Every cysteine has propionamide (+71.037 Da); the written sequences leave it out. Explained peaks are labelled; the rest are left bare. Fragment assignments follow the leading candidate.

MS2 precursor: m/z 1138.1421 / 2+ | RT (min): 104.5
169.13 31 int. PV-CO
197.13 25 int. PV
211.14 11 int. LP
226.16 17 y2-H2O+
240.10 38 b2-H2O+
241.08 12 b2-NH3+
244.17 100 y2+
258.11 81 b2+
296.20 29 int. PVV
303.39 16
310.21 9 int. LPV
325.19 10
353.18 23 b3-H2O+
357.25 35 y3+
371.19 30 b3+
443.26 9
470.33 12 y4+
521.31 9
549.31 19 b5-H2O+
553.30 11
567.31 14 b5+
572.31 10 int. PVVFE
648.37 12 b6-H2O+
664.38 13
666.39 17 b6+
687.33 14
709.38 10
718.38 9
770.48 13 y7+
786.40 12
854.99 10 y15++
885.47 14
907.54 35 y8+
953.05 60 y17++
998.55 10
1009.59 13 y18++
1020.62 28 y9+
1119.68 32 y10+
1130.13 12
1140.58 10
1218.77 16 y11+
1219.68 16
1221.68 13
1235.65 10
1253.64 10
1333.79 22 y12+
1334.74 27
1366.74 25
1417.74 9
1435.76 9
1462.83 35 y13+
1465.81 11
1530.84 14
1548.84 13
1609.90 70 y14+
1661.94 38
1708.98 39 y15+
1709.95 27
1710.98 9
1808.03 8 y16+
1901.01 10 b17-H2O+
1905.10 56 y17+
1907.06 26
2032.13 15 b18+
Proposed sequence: EQLPVVFEDVVLHQATILPK [0.99]
Modified residues: none
Monoisotopic mass: 2274.2624 Da
Precursor mass error: +3.2 ppm
Cleavages seen: 15 of 19
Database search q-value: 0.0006
Protein's organism: Homo sapiens
Measured neutral mass: 2274.270 Da
Termini: one end was not made by the enzyme

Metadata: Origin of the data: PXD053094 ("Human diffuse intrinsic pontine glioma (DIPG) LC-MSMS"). Sample source (organism): Homo sapiens. The sample: material: anti-Flag immunoprecipitate from whole-cell lysate; extract: Flag affinity pull-down, SDS-PAGE gel bands. Peptides were generated by digestion with trypsin. Instrument = Q Exactive HF; fragmentation = HCD.